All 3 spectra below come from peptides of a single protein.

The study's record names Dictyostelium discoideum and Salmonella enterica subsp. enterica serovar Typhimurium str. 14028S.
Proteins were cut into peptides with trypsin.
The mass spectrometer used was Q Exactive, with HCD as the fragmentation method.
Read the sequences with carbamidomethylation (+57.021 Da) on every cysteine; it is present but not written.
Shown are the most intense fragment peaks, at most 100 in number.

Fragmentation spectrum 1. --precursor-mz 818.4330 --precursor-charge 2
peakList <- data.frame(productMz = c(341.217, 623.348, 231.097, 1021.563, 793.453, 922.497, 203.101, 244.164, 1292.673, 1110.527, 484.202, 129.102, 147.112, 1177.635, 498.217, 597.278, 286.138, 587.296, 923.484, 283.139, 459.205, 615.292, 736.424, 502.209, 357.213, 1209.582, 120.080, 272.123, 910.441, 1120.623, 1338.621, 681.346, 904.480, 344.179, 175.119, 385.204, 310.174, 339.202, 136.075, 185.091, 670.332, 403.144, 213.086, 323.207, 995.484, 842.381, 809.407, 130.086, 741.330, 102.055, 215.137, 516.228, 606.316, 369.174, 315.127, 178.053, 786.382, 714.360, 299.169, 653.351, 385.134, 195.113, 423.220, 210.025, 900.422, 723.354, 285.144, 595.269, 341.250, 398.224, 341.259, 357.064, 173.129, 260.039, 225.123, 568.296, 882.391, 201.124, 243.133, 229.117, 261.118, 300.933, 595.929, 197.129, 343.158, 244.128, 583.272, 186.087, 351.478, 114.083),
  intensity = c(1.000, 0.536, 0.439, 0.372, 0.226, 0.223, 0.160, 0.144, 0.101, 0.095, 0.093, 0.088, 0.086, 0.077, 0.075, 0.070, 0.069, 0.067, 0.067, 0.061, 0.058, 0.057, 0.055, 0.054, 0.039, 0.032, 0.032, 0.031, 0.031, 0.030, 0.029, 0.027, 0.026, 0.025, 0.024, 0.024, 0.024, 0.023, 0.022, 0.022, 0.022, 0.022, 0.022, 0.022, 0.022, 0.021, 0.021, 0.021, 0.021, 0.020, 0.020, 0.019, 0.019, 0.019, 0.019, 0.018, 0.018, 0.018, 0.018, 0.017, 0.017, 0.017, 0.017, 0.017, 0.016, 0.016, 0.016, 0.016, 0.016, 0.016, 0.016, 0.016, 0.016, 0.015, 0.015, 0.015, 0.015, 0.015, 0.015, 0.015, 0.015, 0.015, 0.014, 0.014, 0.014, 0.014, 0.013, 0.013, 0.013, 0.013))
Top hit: TEIDGVVEGLPGQPPK
Match confidence: very high, 99%
Other contenders: -
Annotation: y1 = 147.11, y2 = 244.16, y3 = 341.22, y6 = 623.35, y7 = 736.42, y8 = 793.45, y9 = 922.50, y10 = 1021.56, y11 = 1120.62, y12 = 1177.64, y13 = 1292.67, b2 = 231.10, b3 = 344.18, b4 = 459.21, b5 = 516.23, b6 = 615.29, b7 = 714.36, b9 = 900.42, y1-H2O = 129.10, y1-NH3 = 130.09, y3-H2O = 323.21, y6-NH3 = 606.32, y9-H2O = 904.48, b2-H2O = 213.09, b5-H2O = 498.22, b6-H2O = 597.28, b10-H2O = 995.48, a2 = 203.10, a6 = 587.30, internal GQ = 186.09, internal PP = 195.11, internal ID-CO = 201.12, internal EI-CO = 215.14, internal EI-H2O = 225.12, internal ID = 229.12, internal EI = 243.13, internal DGV = 272.12, internal PGQ = 283.14, internal IDG = 286.14, internal IDGV = 385.20, E immonium = 102.06

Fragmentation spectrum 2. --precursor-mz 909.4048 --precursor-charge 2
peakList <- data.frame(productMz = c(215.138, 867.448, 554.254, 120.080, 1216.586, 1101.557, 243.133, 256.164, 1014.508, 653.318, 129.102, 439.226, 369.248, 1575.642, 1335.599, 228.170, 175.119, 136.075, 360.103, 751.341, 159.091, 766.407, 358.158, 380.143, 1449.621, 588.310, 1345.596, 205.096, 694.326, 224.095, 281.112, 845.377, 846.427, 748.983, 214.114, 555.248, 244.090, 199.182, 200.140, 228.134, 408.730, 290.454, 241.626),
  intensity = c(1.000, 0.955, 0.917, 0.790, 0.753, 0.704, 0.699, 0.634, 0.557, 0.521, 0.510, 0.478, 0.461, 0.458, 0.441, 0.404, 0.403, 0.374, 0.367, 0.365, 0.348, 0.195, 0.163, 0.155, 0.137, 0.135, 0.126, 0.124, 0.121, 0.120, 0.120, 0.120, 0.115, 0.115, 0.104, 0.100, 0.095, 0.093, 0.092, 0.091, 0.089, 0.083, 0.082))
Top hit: LEDDEDSFTLVDYTR
Match confidence: very high, 99%
Other contenders: -
Annotation: y1 = 175.12, y3 = 439.23, y4 = 554.25, y5 = 653.32, y6 = 766.41, y7 = 867.45, y8 = 1014.51, y9 = 1101.56, y10 = 1216.59, y11 = 1345.60, y13 = 1575.64, b2 = 243.13, b3 = 358.16, a2 = 215.14, internal EDD = 360.10, internal DYT = 380.14, F immonium = 120.08, Y immonium = 136.08

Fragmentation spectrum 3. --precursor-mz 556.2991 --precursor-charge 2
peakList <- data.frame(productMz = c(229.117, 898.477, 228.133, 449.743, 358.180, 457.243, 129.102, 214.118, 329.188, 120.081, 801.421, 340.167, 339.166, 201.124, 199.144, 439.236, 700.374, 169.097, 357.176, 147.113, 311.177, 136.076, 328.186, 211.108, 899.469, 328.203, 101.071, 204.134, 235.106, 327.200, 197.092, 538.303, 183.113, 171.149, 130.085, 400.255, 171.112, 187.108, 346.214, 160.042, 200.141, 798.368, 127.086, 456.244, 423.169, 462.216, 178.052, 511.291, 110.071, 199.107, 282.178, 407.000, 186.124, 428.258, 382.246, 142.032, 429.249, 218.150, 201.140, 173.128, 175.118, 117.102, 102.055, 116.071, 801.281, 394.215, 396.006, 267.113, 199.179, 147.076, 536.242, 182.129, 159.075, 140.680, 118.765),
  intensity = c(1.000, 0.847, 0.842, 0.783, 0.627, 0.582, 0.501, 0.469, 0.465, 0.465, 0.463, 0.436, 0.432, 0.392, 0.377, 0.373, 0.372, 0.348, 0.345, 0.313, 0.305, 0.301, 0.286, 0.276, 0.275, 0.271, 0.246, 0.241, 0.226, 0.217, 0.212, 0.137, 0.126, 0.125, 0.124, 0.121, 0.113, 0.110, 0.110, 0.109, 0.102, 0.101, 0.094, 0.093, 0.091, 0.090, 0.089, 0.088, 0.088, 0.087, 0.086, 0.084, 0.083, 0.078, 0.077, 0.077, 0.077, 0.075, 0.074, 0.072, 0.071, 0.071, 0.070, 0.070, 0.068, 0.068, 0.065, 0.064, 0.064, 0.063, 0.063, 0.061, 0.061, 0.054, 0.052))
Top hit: VNPTGWGPVGK
Match confidence: very high, 99%
Other contenders: -
Annotation: y1 = 147.11, y2 = 204.13, y4 = 400.26, y7 = 700.37, y8 = 801.42, y9 = 898.48, y9(2+) = 449.74, b2 = 214.12, y1-H2O = 129.10, y1-NH3 = 130.09, y2-NH3 = 187.11, y4-H2O = 382.25, b2-NH3 = 197.09, a2 = 186.12

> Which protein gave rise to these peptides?
Eukaryotic translation initiation factor 3 subunit D (eif3d, Q554U9, Dictyostelium discoideum).

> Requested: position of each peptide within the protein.
VNPTGWGPVGK (10-20), LEDDEDSFTLVDYTR (68-82), TEIDGVVEGLPGQPPK (350-365).

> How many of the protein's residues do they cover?
42 of 527 residues (8%).